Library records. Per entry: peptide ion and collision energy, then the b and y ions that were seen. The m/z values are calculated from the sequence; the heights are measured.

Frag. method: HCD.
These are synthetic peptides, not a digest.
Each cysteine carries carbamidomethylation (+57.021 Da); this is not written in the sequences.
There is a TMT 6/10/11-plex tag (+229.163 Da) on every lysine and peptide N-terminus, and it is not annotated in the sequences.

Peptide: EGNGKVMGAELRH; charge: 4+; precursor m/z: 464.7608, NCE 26
156.0768	17	y1
213.1346	3	y3²⁺
277.6559	2	y4²⁺
312.1779	2	y2
313.1745	5	y5²⁺
341.6852	11	y6²⁺
359.2128	1	b1
407.2054	9	y7²⁺
425.2619	9	y3
456.7396	3	y8²⁺
472.7819	100	b5²⁺
522.3161	92	b6²⁺
530.2772	4	b3
554.3045	13	y4
567.6555	10	b12³⁺
587.2986	4	b4
587.8364	12	b7²⁺
616.3471	17	b8²⁺
625.3416	6	y5
651.8657	5	b9²⁺
682.3631	51	y6
716.3870	3	b10²⁺
813.4036	19	y7
912.4720	3	y8

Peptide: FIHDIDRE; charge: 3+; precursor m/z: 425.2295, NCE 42
148.0604	1	y1
304.1616	21	y2
314.1944	4	b3²⁺
371.7079	5	b4²⁺
377.2386	100	b1
392.6828	2	y6²⁺
419.1885	7	y3
490.3227	36	b2
532.2725	17	y4
647.2995	15	y5
742.4086	1	b4
784.3584	2	y6

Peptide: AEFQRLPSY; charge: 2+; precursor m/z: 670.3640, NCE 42
182.0812	7	y1
269.1132	19	y2
301.2073	30	b1
366.1660	30	y3
430.2499	100	b2
431.2426	54	b5²⁺
479.2500	6	y4
487.7847	3	b6²⁺
536.3110	3	b7²⁺
577.3184	75	b3
579.8271	5	b8²⁺
635.3511	9	y5
705.3769	53	b4
763.4097	6	y6
861.4780	4	b5
910.4781	22	y7
1039.5208	9	y8

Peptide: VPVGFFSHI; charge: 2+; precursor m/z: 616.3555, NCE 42
269.1608	50	y2
329.2386	100	b1
356.1928	13	y3
426.2914	6	b2
503.2613	3	y4
525.3598	11	b3
582.3813	46	b4
707.3511	2	y6
729.4497	39	b5
876.5181	12	b6
903.4723	3	y8
963.5501	8	b7

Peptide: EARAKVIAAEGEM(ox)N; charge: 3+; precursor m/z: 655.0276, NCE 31
133.0608	63	y1
280.0962	100	y2
293.6791	8	b3²⁺
359.2128	25	b1
409.1388	3	y3
466.1602	8	y4
507.8267	5	b5²⁺
557.3608	12	b6²⁺
586.3510	3	b3
613.9029	18	b7²⁺
684.9400	20	b9²⁺
749.4613	38	b10²⁺
777.9720	23	b11²⁺
802.9350	8	y13²⁺
842.4933	97	b12²⁺
916.0110	15	b13²⁺

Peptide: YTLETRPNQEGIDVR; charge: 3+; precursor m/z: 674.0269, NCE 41
175.1190	23	y1
274.1874	100	y2
389.2143	1	y3
393.2336	7	b1
494.2812	9	b2
497.2820	3	b6²⁺
559.3198	5	y5
607.3653	8	b3
642.8364	5	y11²⁺
666.8591	2	b9²⁺
688.3624	2	y6
731.3804	4	b10²⁺
736.4079	13	b4
759.8911	10	b11²⁺
814.4235	2	y14²⁺
816.4210	5	y7
837.4556	3	b5
873.9467	31	b13²⁺
930.4639	2	y8
1027.5167	9	y9
1518.7750	2	b11

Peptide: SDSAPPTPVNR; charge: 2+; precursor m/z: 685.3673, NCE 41
175.1190	38	y1
289.1619	6	y2
317.2022	13	b1
388.2303	2	y3
390.7218	2	y7²⁺
426.2403	2	y8²⁺
432.2292	62	b2
485.2831	21	y4
519.2612	52	b3
586.3307	2	y5
590.2983	100	b4
683.3835	11	y6
687.3511	13	b5
780.4363	45	y7
784.4039	2	b6
851.4734	9	y8
885.4515	17	b7
938.5054	40	y9
1053.5323	6	y10
1081.5728	1	b9

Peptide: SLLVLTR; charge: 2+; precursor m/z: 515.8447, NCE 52
175.1190	69	y1
276.1666	13	y2
317.2022	54	b1
389.2507	7	y3
430.2863	100	b2
488.3191	5	y4
543.3704	85	b3
601.4032	4	y5
642.4388	15	b4
714.4872	2	y6

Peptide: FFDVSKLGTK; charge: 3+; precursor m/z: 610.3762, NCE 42
376.2757	90	y1
377.2386	49	b1
477.3234	18	y2
502.8470	12	y5²⁺
524.3070	15	b2
534.3448	59	y3
546.3631	31	y6²⁺
591.8498	16	b6²⁺
595.8973	49	y7²⁺
639.3340	100	b3
647.4290	35	y4
653.4108	14	y8²⁺
676.9026	8	b8²⁺
726.9449	25	y9²⁺
738.4024	20	b4
825.4344	12	b5
1091.7189	12	y6

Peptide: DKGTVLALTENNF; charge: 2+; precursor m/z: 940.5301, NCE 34
166.0863	2	y1
280.1292	4	y2
345.1971	8	b1
394.1721	2	y3
536.8420	59	b6²⁺
572.3605	100	b7²⁺
628.9026	41	b8²⁺
679.4264	15	b9²⁺
702.4550	3	b2
743.9477	12	b10²⁺
759.4765	2	b3
800.9692	10	b11²⁺
857.9906	4	b12²⁺
860.5242	6	b4
959.5926	10	b5
1072.6766	13	b6
1143.7137	16	b7
1256.7979	8	b8
1357.8456	2	b9
1486.8881	1	b10

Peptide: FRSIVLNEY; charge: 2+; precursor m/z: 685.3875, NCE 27
182.0812	4	y1
311.1237	3	y2
367.2315	2	b4²⁺
377.2386	1	b1
416.7657	8	b5²⁺
425.1667	4	y3
473.3078	10	b6²⁺
530.3292	30	b7²⁺
533.3397	2	b2
538.2507	3	y4
594.8505	100	b8²⁺
620.3718	1	b3
637.3192	1	y5
733.4558	3	b4
832.5242	11	b5
945.6083	14	b6
993.5364	1	y8
1059.6512	12	b7
1188.6938	5	b8